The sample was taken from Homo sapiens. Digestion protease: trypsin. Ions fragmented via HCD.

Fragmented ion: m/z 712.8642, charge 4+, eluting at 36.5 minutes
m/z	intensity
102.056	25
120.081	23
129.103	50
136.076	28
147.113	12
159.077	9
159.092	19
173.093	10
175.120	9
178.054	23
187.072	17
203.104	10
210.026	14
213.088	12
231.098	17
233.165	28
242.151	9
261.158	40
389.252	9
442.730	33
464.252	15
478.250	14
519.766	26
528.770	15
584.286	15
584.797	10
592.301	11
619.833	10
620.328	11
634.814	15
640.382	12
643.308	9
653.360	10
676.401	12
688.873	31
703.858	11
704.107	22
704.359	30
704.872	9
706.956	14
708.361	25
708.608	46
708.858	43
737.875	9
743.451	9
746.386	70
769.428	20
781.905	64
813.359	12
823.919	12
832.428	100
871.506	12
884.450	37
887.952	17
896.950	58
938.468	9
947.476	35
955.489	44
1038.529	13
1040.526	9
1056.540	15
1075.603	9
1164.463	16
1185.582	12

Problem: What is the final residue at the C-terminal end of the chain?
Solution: Lysine (K)

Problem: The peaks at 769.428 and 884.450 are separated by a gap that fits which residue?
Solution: Observed difference: 115.022. Matching residue: aspartate (D). Residue mass: 115.027.

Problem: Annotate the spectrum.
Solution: y1 at 147.113, y2 at 261.158, y3 at 389.252, y6 at 676.401, y11^2 at 653.360, y12^2 at 688.873, y13^2 at 746.386, y14^2 at 781.905, y15^2 at 832.428, y16^2 at 896.950, y17^2 at 947.476, b2 at 242.151, b5 at 640.382, b6 at 769.428, b7 at 884.450, b7^2 at 442.730, b8 at 955.489, b8^2 at 478.250, b9 at 1056.540, b9^2 at 528.770, b10 at 1185.582, y1-18 at 129.103, y13-17^2 at 737.875, y15-17^2 at 823.919, y16-18^2 at 887.952, b8-17 at 938.468, b9-18 at 1038.529, b9-18^2 at 519.766, b10-18^2 at 584.286, b11-18^2 at 634.814, prec-18^4 at 708.361, prec-17^4 at 708.608, DA-28 internal at 159.077, AT internal at 173.093, DA internal at 187.072, TE-28 internal at 203.104, TE-18 internal at 213.088, TE internal at 231.098, Imm-E at 102.056, prec-17^4 13C at 708.858

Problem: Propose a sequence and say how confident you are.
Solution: LQRELEDATETADAMNREVSSLKNK (0.99)

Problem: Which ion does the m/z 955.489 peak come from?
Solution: The peak at m/z 955.489 belongs to b8, i.e. the first 8 residues (LQRELEDA), charge 1+.